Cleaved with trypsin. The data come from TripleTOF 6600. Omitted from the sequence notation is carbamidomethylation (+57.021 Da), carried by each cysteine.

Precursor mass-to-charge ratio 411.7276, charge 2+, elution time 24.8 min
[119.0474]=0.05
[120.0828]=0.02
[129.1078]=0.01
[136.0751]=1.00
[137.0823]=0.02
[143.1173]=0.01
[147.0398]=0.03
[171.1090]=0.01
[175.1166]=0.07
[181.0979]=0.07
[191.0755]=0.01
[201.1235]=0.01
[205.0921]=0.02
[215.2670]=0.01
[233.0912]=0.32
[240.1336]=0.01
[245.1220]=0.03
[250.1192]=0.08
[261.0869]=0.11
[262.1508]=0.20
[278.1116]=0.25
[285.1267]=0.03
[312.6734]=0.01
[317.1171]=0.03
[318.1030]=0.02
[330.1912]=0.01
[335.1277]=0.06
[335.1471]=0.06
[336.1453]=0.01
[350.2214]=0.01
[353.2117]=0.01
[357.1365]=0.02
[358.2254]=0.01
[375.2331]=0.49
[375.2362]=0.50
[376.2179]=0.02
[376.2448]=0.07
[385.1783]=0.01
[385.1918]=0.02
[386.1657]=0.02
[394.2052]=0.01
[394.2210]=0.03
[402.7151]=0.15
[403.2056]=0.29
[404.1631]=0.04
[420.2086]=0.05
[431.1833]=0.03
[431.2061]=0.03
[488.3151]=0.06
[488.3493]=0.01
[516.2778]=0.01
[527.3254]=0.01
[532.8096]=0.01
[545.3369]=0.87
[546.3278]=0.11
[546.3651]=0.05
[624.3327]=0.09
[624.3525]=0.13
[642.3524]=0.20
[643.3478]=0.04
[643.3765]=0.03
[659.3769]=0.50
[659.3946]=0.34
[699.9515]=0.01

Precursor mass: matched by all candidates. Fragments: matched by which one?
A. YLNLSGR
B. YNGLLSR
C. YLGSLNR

Answer: B, YNGLLSR.

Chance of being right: 99%
Peak labels: 136.0751 immonium Y; 143.1173 int GL-CO; 171.1090 int GL; 175.1166 y1; 201.1235 int LS; 245.1220 y2-NH3; 250.1192 a2; 261.0869 b2-NH3; 262.1508 y2; 278.1116 b2; 317.1171 b3-H2O; 318.1030 b3-NH3; 330.1912 y6(2+); 335.1277 b3; 375.2362 y3; 376.2448 y3 isotope; 402.7151 prec-H2O(2+); 403.2056 prec-NH3(2+); 431.1833 b4-NH3; 488.3151 y4; 527.3254 y5-H2O; 545.3369 y5; 642.3524 y6-NH3; 643.3478 y6-NH3 isotope; 659.3769 y6